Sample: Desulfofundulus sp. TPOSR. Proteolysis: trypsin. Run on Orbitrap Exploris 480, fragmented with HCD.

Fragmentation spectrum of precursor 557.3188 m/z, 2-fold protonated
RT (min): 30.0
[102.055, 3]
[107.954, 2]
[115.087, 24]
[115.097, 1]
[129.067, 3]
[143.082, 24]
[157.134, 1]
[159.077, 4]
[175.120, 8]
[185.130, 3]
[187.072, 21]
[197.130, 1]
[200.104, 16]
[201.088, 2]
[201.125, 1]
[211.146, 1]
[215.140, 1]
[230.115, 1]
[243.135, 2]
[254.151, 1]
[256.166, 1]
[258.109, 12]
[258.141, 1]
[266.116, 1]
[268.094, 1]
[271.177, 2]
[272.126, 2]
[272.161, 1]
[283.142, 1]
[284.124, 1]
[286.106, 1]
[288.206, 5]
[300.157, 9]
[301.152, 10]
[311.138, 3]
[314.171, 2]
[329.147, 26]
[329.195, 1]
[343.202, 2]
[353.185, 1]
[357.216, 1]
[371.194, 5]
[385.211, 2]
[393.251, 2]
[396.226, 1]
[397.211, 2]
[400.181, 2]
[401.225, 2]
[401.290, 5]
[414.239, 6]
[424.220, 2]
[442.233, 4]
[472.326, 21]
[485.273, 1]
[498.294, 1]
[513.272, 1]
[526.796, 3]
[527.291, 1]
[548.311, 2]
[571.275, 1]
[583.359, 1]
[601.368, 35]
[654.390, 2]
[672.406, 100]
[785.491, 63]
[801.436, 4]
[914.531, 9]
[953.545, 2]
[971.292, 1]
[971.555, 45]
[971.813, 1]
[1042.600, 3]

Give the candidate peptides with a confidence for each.
AAGEIAEAILR, probability 99%

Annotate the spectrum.
672.406 → y6
785.491 → y7
971.555 → y9
601.368 → y5
329.147 → b4
115.087 → a2
143.082 → b2
472.326 → y4
187.072 → internal GE
200.104 → b3
258.109 → internal AGE
301.152 → a4
300.157 → internal GEI
914.531 → y8
175.120 → y1
414.239 → a5
371.194 → internal AGEI
401.290 → y3
288.206 → y2
159.077 → internal GE-CO
442.233 → b5
102.055 → imm(E)
185.130 → internal IA
1042.600 → y10
311.138 → b4-H2O
129.067 → internal AG
385.211 → internal IAEA
424.220 → b5-H2O
953.545 → y9-H2O
654.390 → y6-H2O
201.088 → internal AE
243.135 → internal EI
314.171 → internal EIA
393.251 → y7 2+
271.177 → y2-NH3
272.126 → internal AEA
548.311 → precursor-H2O 2+
215.140 → internal EI-CO
157.134 → internal IA-CO
583.359 → y5-H2O
513.272 → b6
485.273 → a6

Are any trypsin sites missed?
There are none.

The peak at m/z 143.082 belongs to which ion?
You are looking at b2 at m/z 143.082, which corresponds to the first 2 residues (AA), charge 1+.

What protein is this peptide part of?
Chaperonin (GFC01_05225, A0A6N7IP41, Desulfofundulus thermobenzoicus), residues 491 to 501 (other genes whose proteins hold it: 1).